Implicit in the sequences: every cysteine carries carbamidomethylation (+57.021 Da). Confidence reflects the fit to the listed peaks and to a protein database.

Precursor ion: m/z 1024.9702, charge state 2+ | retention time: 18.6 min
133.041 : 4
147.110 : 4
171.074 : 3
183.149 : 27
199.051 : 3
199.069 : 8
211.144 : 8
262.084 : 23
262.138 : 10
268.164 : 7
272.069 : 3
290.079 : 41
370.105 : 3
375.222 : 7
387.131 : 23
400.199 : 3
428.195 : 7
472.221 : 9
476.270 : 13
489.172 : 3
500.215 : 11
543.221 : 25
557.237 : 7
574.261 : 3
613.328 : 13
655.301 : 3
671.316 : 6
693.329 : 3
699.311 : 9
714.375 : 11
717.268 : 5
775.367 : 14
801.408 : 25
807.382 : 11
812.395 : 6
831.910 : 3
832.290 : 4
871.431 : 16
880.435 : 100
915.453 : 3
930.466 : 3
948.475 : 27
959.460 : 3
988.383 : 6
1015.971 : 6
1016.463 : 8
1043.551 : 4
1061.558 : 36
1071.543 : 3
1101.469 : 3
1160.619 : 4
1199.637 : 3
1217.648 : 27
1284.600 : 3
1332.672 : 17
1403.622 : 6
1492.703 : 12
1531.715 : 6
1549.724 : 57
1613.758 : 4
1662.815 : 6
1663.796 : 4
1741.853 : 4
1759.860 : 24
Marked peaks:
- y16^2, 880.435
- y14, 1549.724
- b2, 290.079
- y9, 1061.558
- y8, 948.475
- internal-PI-28, 183.149
- y11, 1217.648
- y7, 801.408
- internal-PIGCD, 543.221
- y16, 1759.860
- b3, 387.131
- a2, 262.084
- y12, 1332.672
- y16-18^2, 871.431
- y14^2, 775.367
- y4, 476.270
- y5, 613.328
- y13, 1492.703
- b4, 500.215
- y6, 714.375
- y2, 262.138
- a4, 472.221
- parent-17^2, 1016.463
- internal-PI, 211.144
- internal-PIG, 268.164
- internal-PIGC, 428.195
- b5, 557.237
- y3, 375.222
- y14-18, 1531.715
- parent-18^2, 1015.971
- y15, 1662.815
- b9, 988.383
- b6, 717.268
- a1, 133.041
- y10, 1160.619
- b7, 832.290
- y9-18, 1043.551
- y1, 147.110
- y16-18, 1741.853
- y11-18, 1199.637
- b10, 1101.469
- y15^2, 831.910
- y8-18, 930.466
- b2-18, 272.069
Best match: CEPIGCDGVLFSTHTLDK
Probability: 0.99
Calculated mass: 2047.9343 Da
Source protein: ADAMTS-like protein 2 (Adamtsl2, Q7TSK7)
Observed mass: 2047.926 Da
Residues the ladder does not order: C1-E2

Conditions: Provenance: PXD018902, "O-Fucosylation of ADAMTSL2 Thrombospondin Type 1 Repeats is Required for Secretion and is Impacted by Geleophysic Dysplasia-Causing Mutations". Species of origin: Mus musculus. Conditions of this sample: strain: HEK293T (expression host); material: purified recombinant ADAMTSL2-Myc-6xHis protein. Proteins were proteolysed with trypsin. Fragmentation: HCD; instrument: Q Exactive.